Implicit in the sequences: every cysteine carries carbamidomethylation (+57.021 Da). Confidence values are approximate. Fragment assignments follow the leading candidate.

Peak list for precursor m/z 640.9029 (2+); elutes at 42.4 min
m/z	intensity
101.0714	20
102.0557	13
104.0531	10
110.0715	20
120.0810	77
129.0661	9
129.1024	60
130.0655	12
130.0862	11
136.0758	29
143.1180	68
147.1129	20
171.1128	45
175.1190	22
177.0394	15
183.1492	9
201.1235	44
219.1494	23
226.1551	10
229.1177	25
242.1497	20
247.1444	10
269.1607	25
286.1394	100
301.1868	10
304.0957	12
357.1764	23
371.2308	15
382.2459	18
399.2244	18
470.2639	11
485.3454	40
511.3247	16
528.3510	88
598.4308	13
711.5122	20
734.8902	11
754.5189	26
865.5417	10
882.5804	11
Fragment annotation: 147.1129 y1 +K, 528.3510 y4 +PK[Carbamyl]I, 754.5189 y6 +IL, 882.5804 y7 +Q, 171.1128 b2 +AV, 286.1394 b3 +D, 399.2244 b4 +L, 129.1024 y1-H2O, 130.0862 y1-NH3, 511.3247 y4-NH3, 143.1180 a2, 371.2308 a4, 357.1764 internal DLQ, 382.2459 internal LPK[Carbamyl], 470.2639 internal DLQI, 101.0714 immonium Q
Best candidate: AVDLQILPK[Carbamyl]IK 85%
Mods: carbamylation on K9 | Formula: C59H105N15O16 | Share of listed intensity explained: 53% | Bond coverage: 6 of 10 | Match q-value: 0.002 | Protein match: Large ribosomal subunit protein eL6 (Rpl6, P47911) | Position in protein: 260-270 | Protein's organism: Mus musculus | Measured neutral mass: 1279.791 Da

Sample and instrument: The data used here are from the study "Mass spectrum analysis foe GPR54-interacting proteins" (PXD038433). The sample is from Mus musculus. The study asks how the GPCR Gpr54, activated by kisspeptin-10 (Kp-10), controls Src kinase activity in osteoclasts. Gpr54 was immunoprecipitated from RAW264.7 macrophage lysates with or without 20 minutes of Kp-10 treatment, and co-precipitated proteins, especially phosphatases, were identified by label-free mass spectrometry. Digestion: trypsin. The instrument was Q Exactive, and the fragmentation method was HCD.